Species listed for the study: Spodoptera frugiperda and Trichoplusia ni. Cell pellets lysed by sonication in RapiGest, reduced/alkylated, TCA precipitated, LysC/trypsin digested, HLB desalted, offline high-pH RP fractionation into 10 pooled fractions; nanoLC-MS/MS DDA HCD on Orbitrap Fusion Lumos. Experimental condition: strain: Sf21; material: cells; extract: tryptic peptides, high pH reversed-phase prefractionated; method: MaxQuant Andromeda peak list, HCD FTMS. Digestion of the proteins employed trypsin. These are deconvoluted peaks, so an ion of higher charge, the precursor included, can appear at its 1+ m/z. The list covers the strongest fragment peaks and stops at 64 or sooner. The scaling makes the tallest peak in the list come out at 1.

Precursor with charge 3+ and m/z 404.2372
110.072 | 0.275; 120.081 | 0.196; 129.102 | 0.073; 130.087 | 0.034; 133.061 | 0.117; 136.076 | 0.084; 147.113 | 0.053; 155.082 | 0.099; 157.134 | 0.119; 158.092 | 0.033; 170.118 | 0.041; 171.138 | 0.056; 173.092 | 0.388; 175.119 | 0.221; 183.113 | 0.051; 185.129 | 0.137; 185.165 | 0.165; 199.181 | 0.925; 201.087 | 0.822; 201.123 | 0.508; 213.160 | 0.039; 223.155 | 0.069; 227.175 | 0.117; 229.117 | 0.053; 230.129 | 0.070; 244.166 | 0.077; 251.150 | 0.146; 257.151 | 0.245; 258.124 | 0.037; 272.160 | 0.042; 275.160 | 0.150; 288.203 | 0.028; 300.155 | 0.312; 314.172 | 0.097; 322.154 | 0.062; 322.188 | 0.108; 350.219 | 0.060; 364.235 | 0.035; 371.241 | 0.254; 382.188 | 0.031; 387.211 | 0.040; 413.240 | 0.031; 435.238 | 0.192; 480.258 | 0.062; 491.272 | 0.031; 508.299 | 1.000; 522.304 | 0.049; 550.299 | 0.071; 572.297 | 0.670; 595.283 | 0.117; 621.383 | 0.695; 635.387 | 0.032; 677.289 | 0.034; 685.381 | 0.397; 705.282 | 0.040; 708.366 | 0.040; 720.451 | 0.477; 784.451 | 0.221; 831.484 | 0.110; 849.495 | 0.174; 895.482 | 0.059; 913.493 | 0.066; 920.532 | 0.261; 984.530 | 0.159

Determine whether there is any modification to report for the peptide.
Yes, the peptide carries oxidation on M9.

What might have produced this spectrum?
LIAEVLHIM[Oxidation]R
Conf.: confident, 99%
Alternatives: nothing close

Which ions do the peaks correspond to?
175.119 [y1], 322.154 [y2], 435.238 [y3], 572.297 [y4], 685.381 [y5], 784.451 [y6], 913.493 [y7], 984.530 [y8], 227.175 [b2], 158.092 [y1-NH3], 371.241 [y3-CH4SO], 508.299 [y4-CH4SO], 621.383 [y5-CH4SO], 720.451 [y6-CH4SO], 849.495 [y7-CH4SO], 895.482 [y7-H2O], 920.532 [y8-CH4SO], 199.181 [a2], 300.155 [AEV internal], 314.172 [IAE internal], 350.219 [VLH internal], 364.235 [LHI internal], 413.240 [IAEV internal], 110.072 [imm. H]

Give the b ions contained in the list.
b2.

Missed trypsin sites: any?
Missed sites: 0.

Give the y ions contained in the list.
y1, y2, y3, y4, y5, y6, y7 and y8.